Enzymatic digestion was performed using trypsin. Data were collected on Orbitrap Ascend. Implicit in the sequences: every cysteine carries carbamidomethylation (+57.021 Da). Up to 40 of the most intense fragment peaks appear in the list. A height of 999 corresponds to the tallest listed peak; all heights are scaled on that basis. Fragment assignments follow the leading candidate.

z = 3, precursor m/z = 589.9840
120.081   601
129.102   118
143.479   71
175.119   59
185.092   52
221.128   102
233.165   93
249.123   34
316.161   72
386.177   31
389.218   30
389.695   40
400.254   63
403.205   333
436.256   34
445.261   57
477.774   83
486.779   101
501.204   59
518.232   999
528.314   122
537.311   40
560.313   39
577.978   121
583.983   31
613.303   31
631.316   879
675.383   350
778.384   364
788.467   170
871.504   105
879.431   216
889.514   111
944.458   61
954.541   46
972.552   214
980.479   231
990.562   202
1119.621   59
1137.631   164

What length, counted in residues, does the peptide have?
A total of 15 residues.

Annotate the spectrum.
175.119 [y(1)], 403.205 [y(3)], 518.232 [y(4)], 631.316 [y(5)], 316.161 [y(5) 2+], 778.384 [y(6)], 389.695 [y(6) 2+], 879.431 [y(7)], 980.479 [y(8)], 400.254 [b(4)], 528.314 [b(5)], 675.383 [b(6)], 788.467 [b(7)], 889.514 [b(8)], 445.261 [b(8) 2+], 990.562 [b(9)], 1137.631 [b(10)], 386.177 [y(3)-NH3], 501.204 [y(4)-NH3], 613.303 [y(5)-H2O], 871.504 [b(8)-H2O], 436.256 [b(8)-H2O 2+], 972.552 [b(9)-H2O], 486.779 [b(9)-H2O 2+], 1119.621 [b(10)-H2O], 560.313 [b(10)-H2O 2+], 583.983 [parent-H2O 3+], 221.128 [int TF-CO], 249.123 [int TF], 389.218 [int IQF], 120.081 [imm F]

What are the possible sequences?
KSAIQFLTTFLDNNR [very high]

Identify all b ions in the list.
b4, b5, b6, b7, b8, b9 and b10.